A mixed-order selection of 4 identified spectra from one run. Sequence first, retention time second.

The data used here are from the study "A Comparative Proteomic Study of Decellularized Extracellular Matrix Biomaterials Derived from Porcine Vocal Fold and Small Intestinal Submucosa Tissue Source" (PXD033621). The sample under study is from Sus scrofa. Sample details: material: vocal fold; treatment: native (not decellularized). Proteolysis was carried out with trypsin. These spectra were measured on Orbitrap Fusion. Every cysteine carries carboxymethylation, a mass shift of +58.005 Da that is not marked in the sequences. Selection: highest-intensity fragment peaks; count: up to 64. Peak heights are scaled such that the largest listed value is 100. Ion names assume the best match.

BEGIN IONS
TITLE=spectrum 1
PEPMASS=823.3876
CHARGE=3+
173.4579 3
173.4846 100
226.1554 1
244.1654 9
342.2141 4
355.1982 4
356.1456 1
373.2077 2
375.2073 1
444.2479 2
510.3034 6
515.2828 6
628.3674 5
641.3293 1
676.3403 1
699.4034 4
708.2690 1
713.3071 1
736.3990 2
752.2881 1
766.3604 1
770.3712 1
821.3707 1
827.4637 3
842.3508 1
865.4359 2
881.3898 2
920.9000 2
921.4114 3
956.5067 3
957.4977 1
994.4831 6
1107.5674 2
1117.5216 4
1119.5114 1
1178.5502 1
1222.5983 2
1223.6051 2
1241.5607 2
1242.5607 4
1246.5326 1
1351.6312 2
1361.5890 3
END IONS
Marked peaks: y2 = 244.1654, y3 = 373.2077, y4 = 444.2479, y5 = 515.2828, y6 = 628.3674, y7 = 699.4034, y8 = 827.4637, y9 = 956.5067, y10 = 1117.5216, y12 = 1361.5890, b4 = 342.2141, b6 = 510.3034, b8 = 736.3990, b9 = 865.4359, b10 = 994.4831, b11 = 1107.5674, b12 = 1222.5983, b13 = 1351.6312, b17²⁺ = 920.9000, y2-H2O = 226.1554, y3-H2O = 355.1982, internal PEE = 356.1456, b12 iso1 = 1223.6051
Possible peptides:
* KAAAPAPEEELDECEQALAAEPK (confidence 99%)
Retention time: 73.2 min

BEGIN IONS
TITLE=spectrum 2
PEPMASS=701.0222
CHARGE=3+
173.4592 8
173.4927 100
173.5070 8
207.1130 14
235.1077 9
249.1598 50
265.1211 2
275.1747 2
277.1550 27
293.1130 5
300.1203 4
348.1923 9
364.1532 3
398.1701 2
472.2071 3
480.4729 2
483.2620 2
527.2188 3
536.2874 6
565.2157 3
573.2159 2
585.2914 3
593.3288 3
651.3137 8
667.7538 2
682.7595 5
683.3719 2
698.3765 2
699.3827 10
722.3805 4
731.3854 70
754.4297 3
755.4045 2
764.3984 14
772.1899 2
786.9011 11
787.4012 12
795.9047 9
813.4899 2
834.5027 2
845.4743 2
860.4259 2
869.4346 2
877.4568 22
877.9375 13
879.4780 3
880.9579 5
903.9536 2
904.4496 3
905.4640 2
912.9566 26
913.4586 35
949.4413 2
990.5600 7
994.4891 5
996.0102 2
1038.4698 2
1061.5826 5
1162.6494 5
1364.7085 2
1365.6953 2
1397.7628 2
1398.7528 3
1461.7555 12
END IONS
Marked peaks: y4 = 536.2874, y5 = 651.3137, y6 = 764.3984, y8 = 990.5600, y10 = 1162.6494, y12 = 1364.7085, y13 = 1461.7555, y13²⁺ = 731.3854, y14²⁺ = 795.9047, y15³⁺ = 585.2914, y16²⁺ = 912.9566, y17²⁺ = 994.4891, b2 = 277.1550, b3 = 348.1923, y13-CH4SO = 1397.7628, y13-CH4SO²⁺ = 699.3827, y13-H2O²⁺ = 722.3805, y14-H2O²⁺ = 786.9011, y16-CH4SO²⁺ = 880.9579, y16-H2O²⁺ = 903.9536, y16-NH3²⁺ = 904.4496, a2 = 249.1598, internal YA-CO = 207.1130, internal YA = 235.1077, internal YE-CO = 265.1211, internal YE = 293.1130, internal PSD = 300.1203, internal AYE = 364.1532, internal YAY = 398.1701, internal PSDTA = 472.2071, y14-H2O²⁺ iso1 = 787.4012, y16²⁺ iso1 = 913.4586
Possible peptides:
* LYAYEPSDTALLLDNM[+15.9949]KK (confidence 99%)
Retention time: 73.9 min

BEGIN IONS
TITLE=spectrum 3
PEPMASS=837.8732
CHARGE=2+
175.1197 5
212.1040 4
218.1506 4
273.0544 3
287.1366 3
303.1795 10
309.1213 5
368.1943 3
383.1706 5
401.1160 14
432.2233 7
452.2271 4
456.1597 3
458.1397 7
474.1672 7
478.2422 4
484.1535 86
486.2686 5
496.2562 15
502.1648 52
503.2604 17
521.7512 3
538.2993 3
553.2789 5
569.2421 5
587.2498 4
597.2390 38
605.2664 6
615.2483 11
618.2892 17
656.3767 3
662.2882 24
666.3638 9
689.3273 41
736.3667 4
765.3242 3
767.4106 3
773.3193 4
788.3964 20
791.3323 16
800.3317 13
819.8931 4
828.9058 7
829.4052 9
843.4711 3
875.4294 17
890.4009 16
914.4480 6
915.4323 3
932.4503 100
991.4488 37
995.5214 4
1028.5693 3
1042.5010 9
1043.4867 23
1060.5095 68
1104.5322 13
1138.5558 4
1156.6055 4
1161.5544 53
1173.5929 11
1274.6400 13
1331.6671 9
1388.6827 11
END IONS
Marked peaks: y1 = 175.1197, y2 = 303.1795, y3 = 432.2233, y4 = 503.2604, y5 = 618.2892, y6 = 689.3273, y7 = 788.3964, y8 = 875.4294, y9 = 932.4503, y10 = 1060.5095, y11 = 1173.5929, y12 = 1274.6400, b2 = 273.0544, b3 = 401.1160, b4 = 502.1648, b5 = 615.2483, b7 = 800.3317, y9-H2O = 914.4480, y10-H2O = 1042.5010, y10-NH3 = 1043.4867, y10-H2O²⁺ = 521.7512, b4-H2O = 484.1535, b5-H2O = 597.2390, a4 = 474.1672, a5 = 587.2498
Possible peptides:
* [-17.0265]-QCQTLQGSVADAEQR (confidence 99%)
Likely interfering peptide: GAGTGGLGLTVEGPCEAK, 2+, precursor 837.90. Ions: y2 = 218.1506, b4 = 287.1366, y5 = 605.2664, y6 = 662.2882, y7 = 791.3323, y8 = 890.4009, y9 = 991.4488, y10 = 1104.5322, y11 = 1161.5544, y13 = 1331.6671, y14 = 1388.6827
Retention time: 62.3 min

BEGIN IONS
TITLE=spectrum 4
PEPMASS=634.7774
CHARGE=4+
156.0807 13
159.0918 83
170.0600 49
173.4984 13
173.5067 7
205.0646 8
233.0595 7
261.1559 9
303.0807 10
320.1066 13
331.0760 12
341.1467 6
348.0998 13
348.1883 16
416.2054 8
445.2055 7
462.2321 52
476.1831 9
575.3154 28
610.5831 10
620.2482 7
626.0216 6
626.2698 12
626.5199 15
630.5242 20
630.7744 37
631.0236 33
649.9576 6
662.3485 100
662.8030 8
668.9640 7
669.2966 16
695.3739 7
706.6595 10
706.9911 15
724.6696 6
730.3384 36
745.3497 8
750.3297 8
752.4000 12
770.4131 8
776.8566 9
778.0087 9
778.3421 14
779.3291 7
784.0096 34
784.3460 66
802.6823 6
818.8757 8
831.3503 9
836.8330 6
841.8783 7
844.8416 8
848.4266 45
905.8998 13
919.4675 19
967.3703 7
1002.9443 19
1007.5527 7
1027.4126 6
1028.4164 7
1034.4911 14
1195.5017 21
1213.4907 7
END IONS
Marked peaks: y3 = 261.1559, y4 = 348.1883, y5 = 462.2321, y6 = 575.3154, y7 = 662.3485, y8 = 848.4266, y9 = 919.4675, y10 = 1034.4911, y11 = 1195.5017, y14²⁺ = 776.8566, y16²⁺ = 905.8998, y17³⁺ = 649.9576, y18²⁺ = 1002.9443, y18³⁺ = 668.9640, y19³⁺ = 706.6595, y20³⁺ = 730.3384, y21³⁺ = 784.0096, b2 = 348.0998, b10 = 1213.4907, b14²⁺ = 844.8416, y5-NH3 = 445.2055, y8-NH3²⁺ = 416.2054, a2 = 320.1066, prec-NH3⁴⁺ = 630.5242, internal CA-CO = 205.0646, internal CA = 233.0595, internal KCDA = 476.1831, Imm-W = 159.0918, prec-NH3⁴⁺ iso1 = 630.7744, prec-NH3⁴⁺ iso2 = 631.0236, y18³⁺ iso1 = 669.2966, y19³⁺ iso1 = 706.9911, y21³⁺ iso1 = 784.3460
Possible peptides:
* WCAIGHEETQKCDAWSINSGGK (confidence 99%)
Retention time: 60.2 min